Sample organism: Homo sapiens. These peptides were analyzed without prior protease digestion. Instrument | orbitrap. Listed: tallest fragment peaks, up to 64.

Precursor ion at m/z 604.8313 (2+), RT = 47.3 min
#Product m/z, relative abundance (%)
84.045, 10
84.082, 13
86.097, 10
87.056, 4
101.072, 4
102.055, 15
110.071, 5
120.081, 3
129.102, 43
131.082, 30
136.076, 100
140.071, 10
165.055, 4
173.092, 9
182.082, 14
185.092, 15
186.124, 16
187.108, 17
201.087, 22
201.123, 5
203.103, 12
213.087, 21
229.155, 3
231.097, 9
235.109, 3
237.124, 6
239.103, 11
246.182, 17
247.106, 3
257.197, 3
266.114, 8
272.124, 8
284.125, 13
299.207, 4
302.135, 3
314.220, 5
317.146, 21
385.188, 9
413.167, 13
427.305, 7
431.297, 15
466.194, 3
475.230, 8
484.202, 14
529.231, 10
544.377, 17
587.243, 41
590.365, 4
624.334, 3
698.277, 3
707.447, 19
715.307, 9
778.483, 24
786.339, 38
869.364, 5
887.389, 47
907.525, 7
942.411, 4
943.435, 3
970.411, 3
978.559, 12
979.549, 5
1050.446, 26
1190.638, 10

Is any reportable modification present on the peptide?
Negative.

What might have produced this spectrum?
ETAEAYLGKKV
Conf.: firm
Runners-up: none in contention

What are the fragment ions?
136.076 = imm. Y, 778.483 = y7+, 213.087 = b2-H2O+, 707.447 = y6+, 246.182 = y2+, 544.377 = y5+, 431.297 = y4+, 102.055 = a1+, 484.202 = b5-H2O+, 413.167 = b4-H2O+, 284.125 = b3-H2O+, 84.082 = imm. K-NH3, 978.559 = y9+, 203.103 = a2+, 84.045 = imm. E-H2O, 86.097 = imm. L/I, 231.097 = b2+, 272.124 = int AEA, 427.305 = int LGKK, 907.525 = y8+, 314.220 = int GKK, 299.207 = int LGK, 302.135 = b3+, 229.155 = y2-NH3+

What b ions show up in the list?
b2 and b3.

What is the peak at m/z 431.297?
Identity of m/z 431.297: y4+ - the last 4 residues (GKKV), charge 1+.